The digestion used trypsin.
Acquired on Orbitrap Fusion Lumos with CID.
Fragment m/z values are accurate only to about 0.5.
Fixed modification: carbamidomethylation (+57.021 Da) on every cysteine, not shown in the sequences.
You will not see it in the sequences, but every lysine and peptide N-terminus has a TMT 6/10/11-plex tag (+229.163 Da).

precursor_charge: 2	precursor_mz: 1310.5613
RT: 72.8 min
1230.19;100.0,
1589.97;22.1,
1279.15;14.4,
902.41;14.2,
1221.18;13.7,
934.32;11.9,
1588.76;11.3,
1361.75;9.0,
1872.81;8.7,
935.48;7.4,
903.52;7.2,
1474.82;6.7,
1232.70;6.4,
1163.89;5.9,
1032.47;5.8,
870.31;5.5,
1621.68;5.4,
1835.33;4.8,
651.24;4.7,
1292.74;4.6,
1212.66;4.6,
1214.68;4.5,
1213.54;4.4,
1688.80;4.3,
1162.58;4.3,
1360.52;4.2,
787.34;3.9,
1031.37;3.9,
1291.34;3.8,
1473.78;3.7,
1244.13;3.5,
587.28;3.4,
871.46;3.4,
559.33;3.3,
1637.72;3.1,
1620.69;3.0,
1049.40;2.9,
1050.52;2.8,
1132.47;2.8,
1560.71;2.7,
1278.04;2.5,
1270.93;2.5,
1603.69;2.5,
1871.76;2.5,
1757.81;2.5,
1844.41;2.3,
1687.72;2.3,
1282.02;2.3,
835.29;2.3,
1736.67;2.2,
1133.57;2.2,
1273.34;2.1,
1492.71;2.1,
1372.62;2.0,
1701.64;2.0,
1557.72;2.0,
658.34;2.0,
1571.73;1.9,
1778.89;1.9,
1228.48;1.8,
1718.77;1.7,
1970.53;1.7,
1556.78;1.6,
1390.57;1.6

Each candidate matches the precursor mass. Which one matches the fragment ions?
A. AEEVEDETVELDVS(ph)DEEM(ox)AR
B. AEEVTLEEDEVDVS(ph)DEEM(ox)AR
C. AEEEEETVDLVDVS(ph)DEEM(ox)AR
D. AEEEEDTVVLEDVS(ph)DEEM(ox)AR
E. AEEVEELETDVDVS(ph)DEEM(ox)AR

A; AEEVEDETVELDVS(ph)DEEM(ox)AR. A count of matched b and y ions gives 14 for A, 8 for B, 10 for C, 10 for D and 10 for E.

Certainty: firm
Explained peaks:
1589.97	y13
902.41	b6
934.32	y8-H3PO4
1588.76	b12
935.48	y8-H3PO4 isotope
903.52	b6 isotope
1032.47	y8
651.24	y5
1162.58	y10-H3PO4
1360.52	b10
787.34	b5
1473.78	b11
559.33	b3
1620.69	y14-H3PO4
1049.40	y9-H3PO4
1132.47	b8
1560.71	a12
1871.76	b15-H3PO4
1687.72	b13
835.29	y7-H3PO4
1133.57	b8 isotope
1701.64	y14-NH3
658.34	b4
1390.57	y12-H3PO4